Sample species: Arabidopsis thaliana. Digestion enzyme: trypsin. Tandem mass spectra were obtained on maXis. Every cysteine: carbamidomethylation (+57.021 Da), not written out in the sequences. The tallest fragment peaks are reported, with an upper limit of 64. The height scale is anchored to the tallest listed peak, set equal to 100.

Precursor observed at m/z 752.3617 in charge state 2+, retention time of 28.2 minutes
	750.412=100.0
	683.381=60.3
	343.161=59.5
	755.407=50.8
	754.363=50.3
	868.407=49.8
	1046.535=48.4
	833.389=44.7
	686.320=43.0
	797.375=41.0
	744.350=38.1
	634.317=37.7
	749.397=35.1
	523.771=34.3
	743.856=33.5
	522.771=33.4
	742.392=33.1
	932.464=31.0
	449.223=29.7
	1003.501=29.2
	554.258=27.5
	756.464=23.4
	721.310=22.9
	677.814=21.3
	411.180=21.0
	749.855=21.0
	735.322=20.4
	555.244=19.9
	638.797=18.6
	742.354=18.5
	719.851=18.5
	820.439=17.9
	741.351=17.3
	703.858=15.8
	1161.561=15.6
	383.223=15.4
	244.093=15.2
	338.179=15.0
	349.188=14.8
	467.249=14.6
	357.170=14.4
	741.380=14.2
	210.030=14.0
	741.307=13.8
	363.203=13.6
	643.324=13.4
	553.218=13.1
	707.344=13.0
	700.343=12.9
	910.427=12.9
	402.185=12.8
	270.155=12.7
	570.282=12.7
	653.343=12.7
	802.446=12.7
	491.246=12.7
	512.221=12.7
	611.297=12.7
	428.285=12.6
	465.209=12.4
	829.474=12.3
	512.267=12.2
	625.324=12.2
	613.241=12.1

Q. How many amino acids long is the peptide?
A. 14 residues in total.

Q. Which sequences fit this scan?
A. QVDSAAVFHN[Deamidated]ASTR (90%)

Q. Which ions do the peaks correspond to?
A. b3 = 343.161, y3 = 363.203, b6-H2O = 554.258, b6-NH3 = 555.244, y12^2+ = 638.797, y6 = 686.320, parent-NH3^2+ = 743.856, y7 = 833.389, y8 = 932.464, y9 = 1003.501, y11 = 1161.561

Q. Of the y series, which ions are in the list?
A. y3, y6, y7, y8, y9, y11 and y12.